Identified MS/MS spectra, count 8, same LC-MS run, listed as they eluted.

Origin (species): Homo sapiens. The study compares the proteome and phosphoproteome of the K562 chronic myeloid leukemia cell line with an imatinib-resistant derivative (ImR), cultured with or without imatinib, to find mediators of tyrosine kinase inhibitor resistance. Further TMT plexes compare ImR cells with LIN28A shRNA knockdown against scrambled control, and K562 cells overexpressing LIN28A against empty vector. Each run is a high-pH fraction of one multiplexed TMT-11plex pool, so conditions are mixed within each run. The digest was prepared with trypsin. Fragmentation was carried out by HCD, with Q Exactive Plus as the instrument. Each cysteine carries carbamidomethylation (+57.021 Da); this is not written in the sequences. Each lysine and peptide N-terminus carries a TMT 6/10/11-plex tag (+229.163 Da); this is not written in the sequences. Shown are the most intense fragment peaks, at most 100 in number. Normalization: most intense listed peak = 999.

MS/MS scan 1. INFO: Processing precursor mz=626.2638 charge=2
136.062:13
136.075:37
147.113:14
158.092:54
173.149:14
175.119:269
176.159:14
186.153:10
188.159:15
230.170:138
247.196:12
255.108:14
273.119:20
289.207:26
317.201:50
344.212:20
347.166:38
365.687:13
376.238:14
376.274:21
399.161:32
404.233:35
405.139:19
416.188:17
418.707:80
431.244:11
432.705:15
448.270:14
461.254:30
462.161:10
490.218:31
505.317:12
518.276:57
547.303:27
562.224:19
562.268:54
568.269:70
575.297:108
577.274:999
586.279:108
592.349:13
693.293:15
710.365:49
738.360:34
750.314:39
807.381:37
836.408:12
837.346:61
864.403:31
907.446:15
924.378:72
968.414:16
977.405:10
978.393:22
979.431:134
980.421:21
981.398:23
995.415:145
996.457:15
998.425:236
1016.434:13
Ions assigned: {"136.075": "imm(Y)", "158.092": "y1-NH3", "175.119": "y1", "230.170": "cleaved tag", "273.119": "y2-NH3", "289.207": "a1", "317.201": "b1", "347.166": "y3", "376.238": "a2", "404.233": "b2", "416.188": "y4-H3PO4", "461.254": "b3", "518.276": "b4", "547.303": "a5", "575.297": "b5", "577.274": "precursor-H3PO4^2+", "693.293": "y7-H3PO4", "710.365": "a6", "738.360": "b6", "750.314": "y8-H3PO4", "807.381": "b7-H3PO4", "837.346": "y9-H3PO4", "864.403": "b8-H3PO4", "979.431": "b9-H3PO4"}
Candidate peptides:
1) SSGGGYS[+79.9663]GDR [0.99]
Precursor error: -0.1 ppm | Cleavages seen: 8 of 9 | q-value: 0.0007 | Residues whose order the peaks leave open: G8-D9

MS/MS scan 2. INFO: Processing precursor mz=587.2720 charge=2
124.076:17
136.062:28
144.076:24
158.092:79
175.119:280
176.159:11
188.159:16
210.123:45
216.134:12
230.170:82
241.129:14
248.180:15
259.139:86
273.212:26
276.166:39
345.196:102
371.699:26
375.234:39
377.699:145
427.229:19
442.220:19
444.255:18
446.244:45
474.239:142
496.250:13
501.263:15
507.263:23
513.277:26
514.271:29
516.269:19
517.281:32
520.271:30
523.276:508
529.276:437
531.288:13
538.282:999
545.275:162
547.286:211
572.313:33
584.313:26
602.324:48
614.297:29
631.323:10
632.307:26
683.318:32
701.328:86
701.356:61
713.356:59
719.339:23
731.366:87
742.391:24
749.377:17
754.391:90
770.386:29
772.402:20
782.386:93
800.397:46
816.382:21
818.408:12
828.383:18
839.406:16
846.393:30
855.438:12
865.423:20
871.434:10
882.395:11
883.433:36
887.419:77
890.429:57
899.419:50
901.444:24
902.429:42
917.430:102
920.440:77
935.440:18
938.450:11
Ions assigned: {"158.092": "y1-NH3", "175.119": "y1", "230.170": "cleaved tag", "259.139": "y2-NH3", "276.166": "y2", "345.196": "b1", "375.234": "y3", "444.255": "y4-H3PO4", "446.244": "a2", "474.239": "b2", "517.281": "a3", "531.288": "y5-H3PO4", "538.282": "precursor-H3PO4^2+", "545.275": "b3", "602.324": "y6-H3PO4", "614.297": "b4-H2O", "632.307": "b4", "701.328": "b5-H3PO4", "731.366": "y7-H3PO4", "800.397": "b6-H3PO4", "901.444": "b7-H3PO4"}
Candidate peptides:
1) DEASS[+79.9663]VTR [0.95]
Precursor error: +1.5 ppm | Cleavages seen: 7 of 7 | Residues whose order the peaks leave open: none

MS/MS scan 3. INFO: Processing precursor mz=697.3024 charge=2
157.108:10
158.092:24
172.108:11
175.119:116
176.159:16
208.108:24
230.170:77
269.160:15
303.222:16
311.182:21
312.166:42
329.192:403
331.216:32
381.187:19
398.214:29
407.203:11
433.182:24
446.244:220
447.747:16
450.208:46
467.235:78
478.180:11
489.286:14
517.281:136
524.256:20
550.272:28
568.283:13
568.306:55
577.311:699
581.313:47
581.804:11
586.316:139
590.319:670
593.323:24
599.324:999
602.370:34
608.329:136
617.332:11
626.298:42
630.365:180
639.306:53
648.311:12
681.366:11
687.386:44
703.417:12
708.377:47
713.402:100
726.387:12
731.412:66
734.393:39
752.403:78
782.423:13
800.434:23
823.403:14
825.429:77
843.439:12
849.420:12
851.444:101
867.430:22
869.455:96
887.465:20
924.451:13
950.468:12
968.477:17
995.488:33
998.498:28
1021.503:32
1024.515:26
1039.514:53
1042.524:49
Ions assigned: {"157.108": "y1-H2O", "158.092": "y1-NH3", "175.119": "y1", "230.170": "cleaved tag", "303.222": "a1", "311.182": "y3-H2O", "312.166": "y3-NH3", "329.192": "y3", "331.216": "b1", "398.214": "y4-H3PO4", "446.244": "b2", "478.180": "y4-H2O", "489.286": "a3", "517.281": "b3", "602.370": "a4", "630.365": "b4", "648.311": "precursor-H3PO4^2+", "703.417": "a5", "713.402": "b5-H2O", "731.412": "b5", "800.434": "b6-H3PO4"}
Candidate peptides:
1) TDALTS[+79.9663]S[+79.9663]PGR [0.90]
2) TDALT[+79.9663]SS[+79.9663]PGR [0.05]
Localization is not certain.
Precursor error: +0.9 ppm | Cleavages seen: 7 of 9 | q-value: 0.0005 | Residues whose order the peaks leave open: P8-G9

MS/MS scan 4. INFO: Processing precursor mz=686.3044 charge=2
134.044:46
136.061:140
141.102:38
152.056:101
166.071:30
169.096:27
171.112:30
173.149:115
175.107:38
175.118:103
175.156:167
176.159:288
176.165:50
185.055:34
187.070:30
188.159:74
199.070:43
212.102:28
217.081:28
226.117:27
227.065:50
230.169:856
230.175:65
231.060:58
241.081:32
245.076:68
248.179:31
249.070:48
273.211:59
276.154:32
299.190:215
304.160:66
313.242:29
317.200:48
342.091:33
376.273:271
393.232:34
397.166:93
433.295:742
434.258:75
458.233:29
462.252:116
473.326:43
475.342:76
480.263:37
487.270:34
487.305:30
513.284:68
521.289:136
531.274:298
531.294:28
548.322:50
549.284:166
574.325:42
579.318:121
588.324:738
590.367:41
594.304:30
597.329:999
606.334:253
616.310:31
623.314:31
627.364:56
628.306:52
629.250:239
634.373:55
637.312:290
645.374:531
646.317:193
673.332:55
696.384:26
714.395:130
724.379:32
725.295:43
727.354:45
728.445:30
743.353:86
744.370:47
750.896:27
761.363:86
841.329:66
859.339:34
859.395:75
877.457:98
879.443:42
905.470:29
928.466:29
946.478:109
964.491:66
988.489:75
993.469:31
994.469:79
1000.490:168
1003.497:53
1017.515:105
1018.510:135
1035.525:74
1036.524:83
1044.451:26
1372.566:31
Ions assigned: {"230.169": "cleaved tag", "376.273": "y1", "397.166": "b1", "433.295": "y2", "462.252": "b2-H3PO4", "531.294": "y3-NH3", "548.322": "y3", "627.364": "y4-H2O", "629.250": "b3-H3PO4", "637.312": "precursor-H3PO4^2+", "645.374": "y4", "714.395": "y5-H3PO4", "841.329": "b5-H3PO4", "877.457": "y6-H3PO4"}
Candidate peptides:
1) S[+79.9663]YS[+79.9663]PDGK [0.99]
Precursor error: +1.2 ppm | Cleavages seen: 5 of 6 | Residues whose order the peaks leave open: Y2-S3

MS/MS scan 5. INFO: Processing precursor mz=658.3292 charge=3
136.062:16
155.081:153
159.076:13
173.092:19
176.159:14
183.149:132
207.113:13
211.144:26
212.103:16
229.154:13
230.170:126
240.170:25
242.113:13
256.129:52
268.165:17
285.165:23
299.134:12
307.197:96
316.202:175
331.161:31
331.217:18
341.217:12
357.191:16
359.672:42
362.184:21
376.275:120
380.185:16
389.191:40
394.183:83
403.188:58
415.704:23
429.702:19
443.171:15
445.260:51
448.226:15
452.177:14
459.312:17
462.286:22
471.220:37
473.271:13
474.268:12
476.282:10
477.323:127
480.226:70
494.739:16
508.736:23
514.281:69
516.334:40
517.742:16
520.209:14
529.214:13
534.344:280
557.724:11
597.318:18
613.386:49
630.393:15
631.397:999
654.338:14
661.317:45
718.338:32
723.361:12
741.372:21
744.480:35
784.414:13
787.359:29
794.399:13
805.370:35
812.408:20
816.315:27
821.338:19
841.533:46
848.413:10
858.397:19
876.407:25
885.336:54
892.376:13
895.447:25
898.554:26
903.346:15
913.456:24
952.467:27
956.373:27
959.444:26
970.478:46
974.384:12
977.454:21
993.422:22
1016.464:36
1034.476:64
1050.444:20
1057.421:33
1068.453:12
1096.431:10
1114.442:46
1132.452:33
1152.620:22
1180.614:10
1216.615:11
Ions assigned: {"155.081": "internal GP", "159.076": "internal SA", "173.092": "internal AT", "183.149": "internal PL-CO", "211.144": "internal PL", "230.170": "cleaved tag", "256.129": "internal TGP", "268.165": "internal GPL", "307.197": "y4-H2O^2+", "316.202": "y4^2+", "331.217": "b1", "376.275": "y1", "445.260": "b2", "459.312": "y2-H2O", "477.323": "y2", "514.281": "b3-H3PO4", "516.334": "y3-H2O", "534.344": "y3", "613.386": "y4-H2O", "631.397": "y4", "661.317": "b4-H3PO4", "718.338": "b5-H3PO4", "744.480": "y5", "805.370": "b6-H3PO4", "816.315": "b5", "841.533": "y6", "876.407": "b7-H3PO4", "885.336": "b6-H2O", "898.554": "y7", "903.346": "b6", "956.373": "b7-H2O", "974.384": "b7", "977.454": "b8-H3PO4", "1034.476": "b9-H3PO4", "1057.421": "b8-H2O", "1068.453": "b9-CH4SO", "1114.442": "b9-H2O", "1132.452": "b9"}
Candidate peptides:
1) TNS[+79.9663]M[+15.9949]GSATGPLPGTK [0.99]
Precursor error: -4.3 ppm | Cleavages seen: 12 of 14 | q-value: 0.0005 | Residues whose order the peaks leave open: S3-G5

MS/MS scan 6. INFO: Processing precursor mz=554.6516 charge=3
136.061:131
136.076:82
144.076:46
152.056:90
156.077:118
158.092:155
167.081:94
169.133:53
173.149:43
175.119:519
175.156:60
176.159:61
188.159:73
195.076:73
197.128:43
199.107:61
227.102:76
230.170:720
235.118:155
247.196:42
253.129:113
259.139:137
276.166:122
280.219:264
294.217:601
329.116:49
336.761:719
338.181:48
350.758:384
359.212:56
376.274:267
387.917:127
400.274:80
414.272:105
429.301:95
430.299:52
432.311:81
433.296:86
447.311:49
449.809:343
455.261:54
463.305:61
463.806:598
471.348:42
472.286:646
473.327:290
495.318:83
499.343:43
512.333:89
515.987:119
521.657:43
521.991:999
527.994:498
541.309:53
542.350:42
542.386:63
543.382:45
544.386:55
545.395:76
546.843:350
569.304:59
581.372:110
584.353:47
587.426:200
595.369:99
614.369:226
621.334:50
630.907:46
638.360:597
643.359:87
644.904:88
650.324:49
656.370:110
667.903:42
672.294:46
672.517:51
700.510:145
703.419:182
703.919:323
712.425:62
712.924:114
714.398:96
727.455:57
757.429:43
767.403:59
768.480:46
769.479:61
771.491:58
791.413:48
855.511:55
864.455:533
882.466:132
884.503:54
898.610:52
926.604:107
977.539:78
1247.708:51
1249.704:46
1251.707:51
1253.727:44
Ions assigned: {"158.092": "y1-NH3", "169.133": "internal PV-CO", "175.119": "y1", "197.128": "internal PV", "199.107": "internal PE-CO", "227.102": "internal PE", "230.170": "cleaved tag", "259.139": "y2-NH3", "276.166": "y2", "294.217": "b1^2+", "350.758": "b2^2+", "455.261": "y4-NH3", "463.806": "b4^2+", "472.286": "y4", "512.333": "b5^2+", "521.991": "precursor-H3PO4^3+", "541.309": "y5-H3PO4", "546.843": "b6-H3PO4^2+", "587.426": "b1", "595.369": "b7-H3PO4^2+", "638.360": "y6-H3PO4", "644.904": "b8-H3PO4^2+", "672.517": "a2", "700.510": "b2", "767.403": "y7-H3PO4", "864.455": "y8-H3PO4", "898.610": "a4", "926.604": "b4", "977.539": "y9-H3PO4"}
Candidate peptides:
1) KIPEPS[+79.9663]PVTR [0.99]
Precursor error: +0.6 ppm | Cleavages seen: 7 of 9 | Residues whose order the peaks leave open: P3-E4, P7-V8

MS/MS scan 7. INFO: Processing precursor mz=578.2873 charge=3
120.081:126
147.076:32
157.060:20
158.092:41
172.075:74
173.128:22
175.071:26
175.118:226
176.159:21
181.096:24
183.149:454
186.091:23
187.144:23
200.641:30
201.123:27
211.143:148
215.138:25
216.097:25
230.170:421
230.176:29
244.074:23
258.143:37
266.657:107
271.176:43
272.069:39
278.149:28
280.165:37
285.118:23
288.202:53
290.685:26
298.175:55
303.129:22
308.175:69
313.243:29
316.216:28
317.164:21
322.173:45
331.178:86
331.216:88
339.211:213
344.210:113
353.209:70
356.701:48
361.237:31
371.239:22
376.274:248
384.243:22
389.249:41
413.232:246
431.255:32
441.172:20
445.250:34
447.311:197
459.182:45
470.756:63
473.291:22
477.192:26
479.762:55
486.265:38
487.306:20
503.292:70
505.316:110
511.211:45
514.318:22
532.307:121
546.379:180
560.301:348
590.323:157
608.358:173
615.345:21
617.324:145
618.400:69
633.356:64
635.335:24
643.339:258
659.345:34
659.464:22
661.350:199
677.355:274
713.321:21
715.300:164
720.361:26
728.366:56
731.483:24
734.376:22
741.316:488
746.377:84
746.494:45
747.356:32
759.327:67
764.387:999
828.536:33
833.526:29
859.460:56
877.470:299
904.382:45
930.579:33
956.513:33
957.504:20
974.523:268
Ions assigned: {"120.081": "imm(F)", "147.076": "internal SS-CO", "157.060": "internal SS-H2O", "158.092": "y1-NH3", "173.128": "internal LS-CO", "175.071": "internal SS", "175.118": "y1", "183.149": "internal PL-CO", "187.144": "internal TI-CO", "201.123": "internal LS", "211.143": "internal PL", "215.138": "internal TI", "216.097": "internal NT", "230.170": "cleaved tag", "271.176": "y2-NH3", "280.165": "internal PLS-H2O", "285.118": "internal SNT-H2O", "288.202": "y2", "298.175": "internal PLS", "303.129": "internal SNT", "316.216": "a1", "344.210": "b1", "371.239": "y3-H2O", "389.249": "y3", "413.232": "b2-H3PO4", "486.265": "y4-NH3", "503.292": "y4", "511.211": "b2", "560.301": "b3-H3PO4", "590.323": "y5", "659.345": "y6-H2O", "661.350": "b4-H3PO4", "677.355": "y6", "741.316": "b4-H2O", "746.377": "y7-H2O", "747.356": "y7-NH3", "759.327": "b4", "764.387": "y7", "859.460": "y8-H2O", "877.470": "y8", "956.513": "y9-H2O", "957.504": "y9-NH3", "974.523": "y9"}
Candidate peptides:
1) NS[+79.9663]FTPLSSSNTIR [0.99]
Precursor error: +0.3 ppm | Cleavages seen: 11 of 12 | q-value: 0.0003 | Residues whose order the peaks leave open: F3-T4

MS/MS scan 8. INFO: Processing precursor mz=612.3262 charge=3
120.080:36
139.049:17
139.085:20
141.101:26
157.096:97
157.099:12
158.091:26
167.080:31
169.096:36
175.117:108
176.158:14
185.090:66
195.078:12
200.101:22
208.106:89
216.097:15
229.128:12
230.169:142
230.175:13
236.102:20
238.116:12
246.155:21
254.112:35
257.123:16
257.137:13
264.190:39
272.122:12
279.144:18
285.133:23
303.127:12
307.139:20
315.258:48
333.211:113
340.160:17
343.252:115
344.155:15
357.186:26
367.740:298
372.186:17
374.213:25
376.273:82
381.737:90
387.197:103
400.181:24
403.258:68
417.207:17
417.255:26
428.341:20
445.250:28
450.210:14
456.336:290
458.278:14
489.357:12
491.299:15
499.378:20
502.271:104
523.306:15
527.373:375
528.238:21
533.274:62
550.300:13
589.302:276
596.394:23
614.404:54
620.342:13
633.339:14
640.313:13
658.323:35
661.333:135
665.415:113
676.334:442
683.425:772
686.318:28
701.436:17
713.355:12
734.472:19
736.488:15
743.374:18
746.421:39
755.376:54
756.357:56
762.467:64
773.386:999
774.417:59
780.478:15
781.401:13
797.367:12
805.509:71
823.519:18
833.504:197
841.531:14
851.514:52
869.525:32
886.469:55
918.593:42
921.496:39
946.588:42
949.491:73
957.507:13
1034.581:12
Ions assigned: {"141.101": "internal PA-CO", "157.096": "internal PS-CO", "158.091": "y1-NH3", "167.080": "internal PS-H2O", "169.096": "internal PA", "175.117": "y1", "185.090": "internal PS", "200.101": "internal AQ", "216.097": "internal SGA", "229.128": "y2-NH3", "230.169": "cleaved tag", "246.155": "y2", "254.112": "internal PSS-H2O", "257.123": "internal GAQ", "272.122": "internal PSS", "303.127": "internal SSGA", "315.258": "a1", "343.252": "b1", "344.155": "internal SGAQ", "357.186": "y3-NH3", "374.213": "y3", "387.197": "y8^2+", "400.181": "internal PSSGA", "428.341": "a2", "445.250": "y4", "456.336": "b2", "499.378": "a3", "502.271": "y5", "527.373": "b3", "528.238": "internal PSSGAQ", "589.302": "y6", "596.394": "b4-H2O", "614.404": "b4", "658.323": "y7-H2O", "676.334": "y7", "683.425": "b5-H3PO4", "755.376": "y8-H2O", "756.357": "y8-NH3", "773.386": "y8", "780.478": "b6-H3PO4", "781.401": "b5", "851.514": "b7-H3PO4", "886.469": "y9", "921.496": "a7", "949.491": "b7", "957.507": "y10"}
Candidate peptides:
1) LLASS[+79.9663]PALPSSGAQAR [0.98]
Precursor error: +0.8 ppm | Cleavages seen: 15 of 15 | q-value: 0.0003 | Residues whose order the peaks leave open: none